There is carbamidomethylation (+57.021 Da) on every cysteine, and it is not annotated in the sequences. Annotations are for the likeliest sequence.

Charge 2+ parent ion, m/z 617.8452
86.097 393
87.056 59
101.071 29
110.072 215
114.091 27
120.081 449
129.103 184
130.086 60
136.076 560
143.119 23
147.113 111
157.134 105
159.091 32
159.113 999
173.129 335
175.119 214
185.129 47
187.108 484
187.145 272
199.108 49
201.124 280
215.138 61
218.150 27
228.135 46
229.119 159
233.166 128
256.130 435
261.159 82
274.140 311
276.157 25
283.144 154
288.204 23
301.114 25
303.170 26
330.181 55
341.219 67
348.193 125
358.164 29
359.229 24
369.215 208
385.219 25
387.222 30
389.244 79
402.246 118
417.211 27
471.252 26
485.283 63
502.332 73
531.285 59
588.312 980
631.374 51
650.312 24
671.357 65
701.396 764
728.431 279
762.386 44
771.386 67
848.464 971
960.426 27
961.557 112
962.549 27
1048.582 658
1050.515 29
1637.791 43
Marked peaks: y1 at 175.119, y2 at 288.204, y3 at 402.246, y4 at 531.285, y5 at 588.312, y6 at 701.396, y7 at 848.464, y8 at 961.557, y9 at 1048.582, b2 at 187.108, b3 at 274.140, b4 at 387.222, y3-NH3 at 385.219, b3-H2O at 256.130, b4-H2O at 369.215, a2 at 159.113, a4 at 359.229, internal SL-CO at 173.129, internal SL at 201.124, internal NI at 228.135, internal LF-CO at 233.166, internal LF at 261.159, internal GEN at 301.114, internal SLF-H2O at 330.181, internal SLF at 348.193, Imm-L/I at 86.097, Imm-N at 87.056, Imm-F at 120.081
Top hit: SVSLFLGENIR
Chance of being right: 99%
Close rivals: none
Molecular formula: C55H91N15O17
Theoretical neutral mass: 1233.6717 Da
Mass error: +3.3 ppm
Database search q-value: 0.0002
Neutral mass: 1233.676 Da
Residues the ladder does not order: S1-V2

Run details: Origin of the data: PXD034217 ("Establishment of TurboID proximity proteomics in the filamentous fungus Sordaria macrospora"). organism=Sordaria macrospora. The sample: material: mycelium; medium: Sordaria Westergaard's medium with 50 nM biotin and 40 mg/L arginine; time: 4 days growth; treatment: biotin boost 10 µM, 30 min; extract: biotin affinity purification (Strep-Tactin). Proteins were digested with trypsin. Measurements were performed with Q Exactive HF as the instrument. Where isotope peaks gave a fragment's charge, it was converted to its singly charged m/z.